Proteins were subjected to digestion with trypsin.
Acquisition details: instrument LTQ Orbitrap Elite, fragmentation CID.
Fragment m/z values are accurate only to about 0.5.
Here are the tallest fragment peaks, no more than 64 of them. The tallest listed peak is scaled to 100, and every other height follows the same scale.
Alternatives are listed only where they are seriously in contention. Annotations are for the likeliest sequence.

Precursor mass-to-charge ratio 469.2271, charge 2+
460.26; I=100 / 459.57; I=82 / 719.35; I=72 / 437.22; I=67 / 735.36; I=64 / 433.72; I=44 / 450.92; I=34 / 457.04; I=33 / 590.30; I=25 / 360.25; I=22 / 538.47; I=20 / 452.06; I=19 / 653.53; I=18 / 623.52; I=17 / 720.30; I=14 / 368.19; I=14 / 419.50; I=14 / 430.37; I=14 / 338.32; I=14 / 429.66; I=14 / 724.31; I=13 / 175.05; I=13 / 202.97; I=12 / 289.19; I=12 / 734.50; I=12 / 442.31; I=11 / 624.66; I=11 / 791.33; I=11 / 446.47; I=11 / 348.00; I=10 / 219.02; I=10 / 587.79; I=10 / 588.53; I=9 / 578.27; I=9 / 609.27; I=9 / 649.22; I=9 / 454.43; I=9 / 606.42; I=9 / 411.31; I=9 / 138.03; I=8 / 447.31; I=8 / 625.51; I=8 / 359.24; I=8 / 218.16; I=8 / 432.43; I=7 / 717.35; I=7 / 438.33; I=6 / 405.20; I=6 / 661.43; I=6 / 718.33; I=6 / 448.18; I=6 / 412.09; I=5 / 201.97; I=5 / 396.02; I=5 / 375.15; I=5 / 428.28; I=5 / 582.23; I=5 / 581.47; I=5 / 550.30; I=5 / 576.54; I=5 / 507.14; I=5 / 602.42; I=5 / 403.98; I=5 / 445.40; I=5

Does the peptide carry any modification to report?
Yes, it has oxidation on M4.

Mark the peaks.
175.05 (a2), 202.97 (b2), 218.16 (y2), 289.19 (y3), 360.25 (y4), 368.19 (y7²⁺), 433.72 (y8²⁺), 442.31 (y5-NH3), 460.26 (precursor-H2O²⁺), 550.30 (a5), 578.27 (b5), 606.42 (y6), 649.22 (b6), 717.35 (y7-H2O), 735.36 (y7), 791.33 (b8)

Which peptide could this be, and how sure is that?
AMEM(ox)VAAAK - high; alternatively AM(ox)EMVAAAK - very low
The site of the modification is ambiguous.